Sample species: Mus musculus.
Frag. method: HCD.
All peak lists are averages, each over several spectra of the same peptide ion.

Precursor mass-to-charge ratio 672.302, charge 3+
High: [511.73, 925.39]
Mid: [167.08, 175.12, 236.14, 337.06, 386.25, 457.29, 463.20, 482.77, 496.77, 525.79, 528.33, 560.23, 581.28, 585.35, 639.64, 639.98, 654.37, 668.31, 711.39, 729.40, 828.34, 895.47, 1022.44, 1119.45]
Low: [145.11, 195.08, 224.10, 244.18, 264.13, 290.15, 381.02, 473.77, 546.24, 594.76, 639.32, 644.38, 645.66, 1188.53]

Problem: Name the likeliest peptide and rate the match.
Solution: (+144.10)-VAAAAGSGPS(+79.97)PPC(+57.02)SPGHDR
Match confidence: confident, 99%
Lower-ranked matches: none in contention

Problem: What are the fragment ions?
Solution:
whole tag 145.11
y_1 175.12
b_1 244.18
y_2 290.15
b_3 386.25
b_4 457.29
y_8^2+ 463.20
y_9^2+ 511.73
b_5 528.33
y_10-98^2+ 546.24
y_5 581.28
b_6 585.35
y_11-98^2+ 594.76
prec-98^3+ 639.64
prec-98^3+ M+1 639.98
b_7-18 654.37
y_6 668.31
b_8-18 711.39
b_8 729.40
y_7 828.34
b_10-98 895.47
y_8 925.39
y_9 1022.44

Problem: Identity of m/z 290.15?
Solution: m/z 290.15 is due to y_2, that is, the last 2 residues (DR), charge 1+.

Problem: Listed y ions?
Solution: y1, y2, y5, y6, y7, y8 and y9.

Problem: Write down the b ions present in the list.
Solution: b1, b3, b4, b5, b6 and b8.